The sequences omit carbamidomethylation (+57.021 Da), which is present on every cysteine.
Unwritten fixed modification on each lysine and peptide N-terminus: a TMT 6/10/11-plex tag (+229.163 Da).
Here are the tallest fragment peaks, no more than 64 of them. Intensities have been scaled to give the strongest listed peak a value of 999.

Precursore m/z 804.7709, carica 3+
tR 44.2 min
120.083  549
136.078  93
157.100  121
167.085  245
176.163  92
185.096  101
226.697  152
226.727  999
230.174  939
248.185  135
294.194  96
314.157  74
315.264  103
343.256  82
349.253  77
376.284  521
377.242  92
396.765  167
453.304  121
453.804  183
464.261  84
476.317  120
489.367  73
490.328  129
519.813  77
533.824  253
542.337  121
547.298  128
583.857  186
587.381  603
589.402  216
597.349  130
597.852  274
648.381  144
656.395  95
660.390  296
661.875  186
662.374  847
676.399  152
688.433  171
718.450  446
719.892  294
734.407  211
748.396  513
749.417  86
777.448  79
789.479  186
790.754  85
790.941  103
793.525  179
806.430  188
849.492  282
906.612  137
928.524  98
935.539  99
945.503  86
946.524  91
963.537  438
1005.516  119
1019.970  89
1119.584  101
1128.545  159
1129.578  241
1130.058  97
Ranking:
* FVIEMNPSFISDDTPNK | very high
Elemental formula: C103[13C]8H172N22[15N]2O33S
Calculated mass: 2411.2448 Da
Cleavages seen: 11 of 16
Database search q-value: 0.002
Observed mass: 2411.291 Da
Stretches of unproven order: P7-I10, S11-D13
Labelled peaks: {"Imm-F": 120.083, "tag ion": 230.174, "y3++": 294.194, "a1+": 349.253, "y1+": 376.284, "b1+": 377.242, "b2+": 476.317, "y2+": 490.328, "y3+": 587.381, "b3+": 589.402, "y4+": 688.433, "b4+": 718.450, "b5+": 849.492, "a6+": 935.539, "b6-NH3+": 946.524, "b6+": 963.537, "y7+": 1005.516}

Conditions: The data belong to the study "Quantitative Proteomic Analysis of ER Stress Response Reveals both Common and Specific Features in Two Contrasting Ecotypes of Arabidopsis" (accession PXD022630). Source organism: Arabidopsis thaliana. Sample details: material: whole seedlings. The protease here was trypsin. Data were collected with HCD fragmentation on Q Exactive.